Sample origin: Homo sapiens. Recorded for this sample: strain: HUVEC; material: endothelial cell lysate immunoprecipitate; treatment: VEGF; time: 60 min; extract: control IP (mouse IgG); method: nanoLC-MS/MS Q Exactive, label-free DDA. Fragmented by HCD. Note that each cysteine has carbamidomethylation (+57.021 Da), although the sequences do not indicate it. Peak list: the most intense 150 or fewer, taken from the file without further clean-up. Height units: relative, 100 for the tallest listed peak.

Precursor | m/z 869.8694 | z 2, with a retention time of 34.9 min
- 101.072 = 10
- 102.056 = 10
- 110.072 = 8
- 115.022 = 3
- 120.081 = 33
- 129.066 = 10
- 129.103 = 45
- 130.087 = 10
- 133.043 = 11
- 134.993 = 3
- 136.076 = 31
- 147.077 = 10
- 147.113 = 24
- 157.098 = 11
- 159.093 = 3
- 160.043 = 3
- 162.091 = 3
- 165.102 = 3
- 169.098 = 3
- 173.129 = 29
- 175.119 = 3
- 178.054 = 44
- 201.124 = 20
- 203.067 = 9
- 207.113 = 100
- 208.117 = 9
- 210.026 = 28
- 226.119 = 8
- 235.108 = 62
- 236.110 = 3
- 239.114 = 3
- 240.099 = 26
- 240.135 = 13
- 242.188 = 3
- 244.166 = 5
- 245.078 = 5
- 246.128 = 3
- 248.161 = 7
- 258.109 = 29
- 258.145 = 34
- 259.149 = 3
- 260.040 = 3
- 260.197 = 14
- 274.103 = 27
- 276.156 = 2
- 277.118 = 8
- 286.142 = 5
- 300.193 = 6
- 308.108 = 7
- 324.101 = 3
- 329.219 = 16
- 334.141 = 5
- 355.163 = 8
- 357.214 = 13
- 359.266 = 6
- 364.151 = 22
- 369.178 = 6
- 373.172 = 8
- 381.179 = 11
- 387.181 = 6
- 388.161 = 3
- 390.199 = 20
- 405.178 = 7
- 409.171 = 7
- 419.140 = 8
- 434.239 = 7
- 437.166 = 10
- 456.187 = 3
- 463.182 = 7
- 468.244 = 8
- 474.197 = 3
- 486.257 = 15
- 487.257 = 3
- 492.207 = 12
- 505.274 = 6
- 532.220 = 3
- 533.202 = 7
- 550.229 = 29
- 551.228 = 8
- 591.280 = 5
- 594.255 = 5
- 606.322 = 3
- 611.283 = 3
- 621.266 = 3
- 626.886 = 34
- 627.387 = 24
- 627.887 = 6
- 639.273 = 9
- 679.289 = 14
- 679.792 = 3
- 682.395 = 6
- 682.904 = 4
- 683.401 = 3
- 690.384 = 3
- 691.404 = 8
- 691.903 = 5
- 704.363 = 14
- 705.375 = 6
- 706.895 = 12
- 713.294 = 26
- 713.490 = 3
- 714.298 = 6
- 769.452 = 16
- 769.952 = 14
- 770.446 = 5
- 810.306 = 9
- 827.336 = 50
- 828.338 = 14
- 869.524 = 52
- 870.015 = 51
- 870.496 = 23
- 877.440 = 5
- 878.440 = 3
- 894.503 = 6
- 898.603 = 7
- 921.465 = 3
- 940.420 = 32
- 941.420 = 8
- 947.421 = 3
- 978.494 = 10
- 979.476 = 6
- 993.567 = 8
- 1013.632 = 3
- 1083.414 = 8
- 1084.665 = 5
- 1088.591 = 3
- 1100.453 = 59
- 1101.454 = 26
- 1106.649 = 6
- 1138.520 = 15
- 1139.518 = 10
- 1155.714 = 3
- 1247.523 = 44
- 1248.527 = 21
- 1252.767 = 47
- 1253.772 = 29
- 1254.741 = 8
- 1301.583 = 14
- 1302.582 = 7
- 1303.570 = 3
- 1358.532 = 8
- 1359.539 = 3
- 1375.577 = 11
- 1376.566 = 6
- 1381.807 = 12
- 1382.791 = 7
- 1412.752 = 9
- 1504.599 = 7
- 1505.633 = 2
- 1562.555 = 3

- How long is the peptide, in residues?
  It contains 13 residues.

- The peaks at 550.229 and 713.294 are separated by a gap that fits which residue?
  A gap of 163.065 fits tyrosine (Y), residue mass 163.063.

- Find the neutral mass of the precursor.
  Subtract 1.00728 from the m/z and multiply the result by 2: 1737.724 Da.

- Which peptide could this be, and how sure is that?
  SFEQFCINYCNEK
How sure: 0.99
Next best: none

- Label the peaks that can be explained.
  a2 207.11, b2 235.11, y8 1100.45, y6 827.34, y1-H2O 129.10, y9 1247.52, y2-H2O 258.15, immonium F 120.08, y7 940.42, immonium Y 136.08, y4 550.23, internal-EQ 258.11, y8 M+1 1101.45, y5 713.29, internal-EQ-H2O 240.10, y1 147.11, b3 364.15, y9 M+1 1248.53, y3 390.20, y6 M+1 828.34, y10-H2O++ 679.29, b4 492.21, immonium C(cam) 133.04, y10 1375.58, immonium E 102.06, immonium Q 101.07, y1-NH3 130.09, y6-NH3 810.31, a2 M+1 208.12, b5 639.27, y3-NH3 373.17, internal-CINY 551.23, internal-FE 277.12, y7 M+1 941.42, internal-FEQ 405.18, y4-NH3 533.20, internal-FC 308.11, y5 M+1 714.30, b4-H2O 474.20, y10-H2O++ M+1 679.79, b5-H2O 621.27, a5 611.28, y4-H2O 532.22, b2 M+1 236.11, y2-H2O M+1 259.15, internal-YC 324.10, y2 276.16

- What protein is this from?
  Unconventional myosin-VI (MYO6, Q9UM54), residues 467 to 479 (other genes whose proteins hold it: 3).

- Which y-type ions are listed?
  y1, y2, y3, y4, y5, y6, y7, y8, y9 and y10.

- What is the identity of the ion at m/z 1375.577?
  The m/z 1375.577 peak is y10, meaning the last 10 residues (QFCINYCNEK), charge 1+.